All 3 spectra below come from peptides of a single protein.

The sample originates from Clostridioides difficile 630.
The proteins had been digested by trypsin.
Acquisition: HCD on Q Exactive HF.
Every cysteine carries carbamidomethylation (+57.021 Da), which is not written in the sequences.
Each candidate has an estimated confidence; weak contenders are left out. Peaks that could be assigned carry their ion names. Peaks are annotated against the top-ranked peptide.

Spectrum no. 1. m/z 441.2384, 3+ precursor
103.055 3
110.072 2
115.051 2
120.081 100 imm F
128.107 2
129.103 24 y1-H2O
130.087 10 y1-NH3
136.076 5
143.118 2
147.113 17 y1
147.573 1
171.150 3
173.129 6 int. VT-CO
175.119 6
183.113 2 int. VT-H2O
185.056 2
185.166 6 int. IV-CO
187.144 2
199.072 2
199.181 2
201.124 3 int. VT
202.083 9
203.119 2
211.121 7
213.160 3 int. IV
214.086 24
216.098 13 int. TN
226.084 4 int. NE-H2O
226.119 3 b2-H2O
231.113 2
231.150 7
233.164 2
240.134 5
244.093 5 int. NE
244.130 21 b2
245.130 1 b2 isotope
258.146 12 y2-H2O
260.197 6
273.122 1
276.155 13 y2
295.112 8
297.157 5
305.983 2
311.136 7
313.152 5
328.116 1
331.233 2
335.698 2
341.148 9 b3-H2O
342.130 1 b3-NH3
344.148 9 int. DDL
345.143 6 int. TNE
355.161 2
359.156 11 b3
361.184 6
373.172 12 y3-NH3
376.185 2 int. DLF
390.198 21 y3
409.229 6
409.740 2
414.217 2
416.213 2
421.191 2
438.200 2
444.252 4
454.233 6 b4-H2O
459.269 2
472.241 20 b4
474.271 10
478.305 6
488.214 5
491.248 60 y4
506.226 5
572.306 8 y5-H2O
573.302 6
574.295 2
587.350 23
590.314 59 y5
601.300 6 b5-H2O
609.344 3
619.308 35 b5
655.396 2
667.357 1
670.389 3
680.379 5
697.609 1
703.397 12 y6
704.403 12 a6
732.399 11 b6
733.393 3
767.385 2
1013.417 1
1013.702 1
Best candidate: KDDLFIVTNEK
Certainty: 99%

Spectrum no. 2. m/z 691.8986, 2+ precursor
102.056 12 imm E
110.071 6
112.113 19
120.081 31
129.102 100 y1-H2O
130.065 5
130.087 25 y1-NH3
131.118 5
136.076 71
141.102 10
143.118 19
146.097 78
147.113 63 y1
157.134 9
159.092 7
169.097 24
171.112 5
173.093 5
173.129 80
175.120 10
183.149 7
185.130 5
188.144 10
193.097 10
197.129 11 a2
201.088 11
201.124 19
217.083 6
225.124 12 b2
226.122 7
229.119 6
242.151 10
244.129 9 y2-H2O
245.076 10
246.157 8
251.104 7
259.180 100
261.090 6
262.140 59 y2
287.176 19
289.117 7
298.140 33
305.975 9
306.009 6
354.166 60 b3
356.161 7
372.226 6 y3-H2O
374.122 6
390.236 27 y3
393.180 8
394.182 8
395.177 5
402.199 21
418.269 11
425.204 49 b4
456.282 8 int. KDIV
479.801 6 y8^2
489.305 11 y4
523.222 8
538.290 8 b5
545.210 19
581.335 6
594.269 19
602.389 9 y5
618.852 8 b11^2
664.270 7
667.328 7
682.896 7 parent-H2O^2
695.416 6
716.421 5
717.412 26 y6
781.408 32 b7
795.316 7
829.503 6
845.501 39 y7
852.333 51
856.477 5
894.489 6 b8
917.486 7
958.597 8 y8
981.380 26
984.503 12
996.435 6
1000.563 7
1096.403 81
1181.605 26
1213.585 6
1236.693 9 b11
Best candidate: (-17.03)-QLEALKDIVKDK
Certainty: 99%

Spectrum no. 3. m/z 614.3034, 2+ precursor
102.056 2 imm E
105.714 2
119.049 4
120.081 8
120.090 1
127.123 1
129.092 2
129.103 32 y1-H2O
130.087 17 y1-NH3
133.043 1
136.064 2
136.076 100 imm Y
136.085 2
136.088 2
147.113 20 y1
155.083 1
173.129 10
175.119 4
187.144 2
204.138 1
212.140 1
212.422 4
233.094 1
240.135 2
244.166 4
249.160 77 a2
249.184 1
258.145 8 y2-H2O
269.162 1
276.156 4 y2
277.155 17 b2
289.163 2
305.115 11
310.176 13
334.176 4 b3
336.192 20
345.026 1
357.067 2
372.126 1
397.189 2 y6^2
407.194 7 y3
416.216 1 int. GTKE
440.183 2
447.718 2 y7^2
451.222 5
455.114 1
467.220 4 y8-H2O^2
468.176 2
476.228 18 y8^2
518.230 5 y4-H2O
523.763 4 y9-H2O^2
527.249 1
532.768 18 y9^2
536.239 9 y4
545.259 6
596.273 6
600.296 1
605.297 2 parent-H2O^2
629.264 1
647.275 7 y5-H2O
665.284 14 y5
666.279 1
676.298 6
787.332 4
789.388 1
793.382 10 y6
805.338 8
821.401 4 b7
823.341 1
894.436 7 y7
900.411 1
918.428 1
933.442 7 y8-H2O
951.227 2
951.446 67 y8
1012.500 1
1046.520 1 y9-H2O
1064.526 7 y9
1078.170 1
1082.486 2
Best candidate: YLGTKEEMEK
Certainty: 90%

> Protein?
mannose-1-phosphate guanylyltransferase (manC, Q183L6).

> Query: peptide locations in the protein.
KDDLFIVTNEK (51-61), QLEALKDIVKDK (62-73), YLGTKEEMEK (228-237).

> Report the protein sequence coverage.
Coverage 9% (33/357 residues).